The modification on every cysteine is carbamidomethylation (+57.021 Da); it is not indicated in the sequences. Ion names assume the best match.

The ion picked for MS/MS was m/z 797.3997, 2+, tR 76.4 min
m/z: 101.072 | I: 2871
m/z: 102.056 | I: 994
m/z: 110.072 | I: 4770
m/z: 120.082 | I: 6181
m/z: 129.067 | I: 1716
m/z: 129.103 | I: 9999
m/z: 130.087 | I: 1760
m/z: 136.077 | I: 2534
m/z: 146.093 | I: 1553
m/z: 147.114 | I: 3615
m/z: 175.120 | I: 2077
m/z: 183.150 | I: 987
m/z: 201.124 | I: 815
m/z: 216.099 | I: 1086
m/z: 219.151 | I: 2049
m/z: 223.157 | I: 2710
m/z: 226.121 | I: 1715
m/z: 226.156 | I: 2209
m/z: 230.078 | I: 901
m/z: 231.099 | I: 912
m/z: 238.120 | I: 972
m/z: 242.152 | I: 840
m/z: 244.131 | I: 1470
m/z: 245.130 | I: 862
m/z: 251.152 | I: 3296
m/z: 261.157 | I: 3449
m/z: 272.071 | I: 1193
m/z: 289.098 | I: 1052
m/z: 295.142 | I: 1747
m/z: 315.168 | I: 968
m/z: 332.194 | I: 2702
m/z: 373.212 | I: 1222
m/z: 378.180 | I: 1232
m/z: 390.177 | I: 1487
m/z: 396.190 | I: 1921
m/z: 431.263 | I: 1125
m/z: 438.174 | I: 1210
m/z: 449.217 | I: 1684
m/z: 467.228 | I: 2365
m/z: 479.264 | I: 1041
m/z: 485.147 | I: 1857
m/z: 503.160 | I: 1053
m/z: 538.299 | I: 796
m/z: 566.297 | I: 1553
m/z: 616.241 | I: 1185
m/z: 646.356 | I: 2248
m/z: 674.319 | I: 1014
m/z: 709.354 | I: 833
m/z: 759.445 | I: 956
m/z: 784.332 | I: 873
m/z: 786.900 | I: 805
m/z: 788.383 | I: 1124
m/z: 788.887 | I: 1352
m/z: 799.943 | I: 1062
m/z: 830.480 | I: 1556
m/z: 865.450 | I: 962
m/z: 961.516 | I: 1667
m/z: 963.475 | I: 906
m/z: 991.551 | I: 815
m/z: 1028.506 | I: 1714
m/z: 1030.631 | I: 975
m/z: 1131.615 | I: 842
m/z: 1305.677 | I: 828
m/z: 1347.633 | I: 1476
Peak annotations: 147.11 y1 +K | 261.16 y2 +N | 332.19 y3 +A | 431.26 y4 +V | 646.36 y6 +SQ | 759.45 y7 +I | 830.48 y8 +A | 961.52 y9 +M | 1131.62 y11 +GL | 1305.68 y13 +SS | 289.10 b2 +QC | 129.10 y1-H2O | 130.09 y1-NH3 | 244.13 y2-NH3 | 315.17 y3-NH3 | 272.07 b2-NH3 | 503.16 b5-NH3 | 616.24 b6-NH3 | 101.07 a1 | 788.38 parent-H2O²⁺ | 788.89 parent-NH3²⁺
First choice: QCSSGLMAISQVANK (0.90)
Mods: only the fixed ones | Calculated monoisotopic mass: 1592.7651 Da | Mass error: +12.4 ppm | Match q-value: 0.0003 | Protein: acetyl-CoA C-acyltransferase (FOX3, Q5AJ90) | Location: 99-113 | Protein's organism: Candida albicans

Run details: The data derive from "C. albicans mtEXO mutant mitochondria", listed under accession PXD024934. The sample was obtained from Candida albicans. Sample conditions: material: isolated mitochondria; extract: FASP trypsin digest. The digest was prepared with trypsin. Peptides were fragmented with HCD and the spectra were recorded on LTQ Orbitrap Elite.